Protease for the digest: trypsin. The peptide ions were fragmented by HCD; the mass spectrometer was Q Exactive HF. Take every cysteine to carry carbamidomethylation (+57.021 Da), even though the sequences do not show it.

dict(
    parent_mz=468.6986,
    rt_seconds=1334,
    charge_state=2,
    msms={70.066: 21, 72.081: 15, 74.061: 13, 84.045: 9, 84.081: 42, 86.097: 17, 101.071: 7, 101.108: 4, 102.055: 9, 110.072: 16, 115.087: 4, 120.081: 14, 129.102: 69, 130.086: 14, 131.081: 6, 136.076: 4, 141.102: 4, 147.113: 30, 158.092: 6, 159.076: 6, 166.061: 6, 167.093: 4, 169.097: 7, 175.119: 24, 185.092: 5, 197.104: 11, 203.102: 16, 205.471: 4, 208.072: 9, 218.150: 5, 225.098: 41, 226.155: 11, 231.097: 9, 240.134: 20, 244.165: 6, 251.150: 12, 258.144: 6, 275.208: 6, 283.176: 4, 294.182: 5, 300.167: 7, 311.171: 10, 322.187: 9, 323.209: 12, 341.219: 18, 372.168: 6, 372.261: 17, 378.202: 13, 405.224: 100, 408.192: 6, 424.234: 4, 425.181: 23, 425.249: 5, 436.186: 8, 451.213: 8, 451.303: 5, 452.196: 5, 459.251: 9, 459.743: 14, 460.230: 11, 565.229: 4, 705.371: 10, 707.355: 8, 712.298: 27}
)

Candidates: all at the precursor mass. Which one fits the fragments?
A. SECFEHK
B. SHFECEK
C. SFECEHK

Final answer: B, SHFECEK. Matched b and y ions stand at 2 for A, 7 for B and 2 for C.

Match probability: 0.99
Assigned peaks:
  84.045 immonium E-H2O
  84.081 immonium K-NH3
  101.108 immonium K
  102.055 immonium E
  110.072 immonium H
  120.081 immonium F
  129.102 y1-H2O
  130.086 y1-NH3
  147.113 y1
  197.104 a2
  225.098 b2
  258.144 y2-H2O
  372.168 b3
  425.181 y6²⁺
  436.186 y3
  565.229 y4
  712.298 y5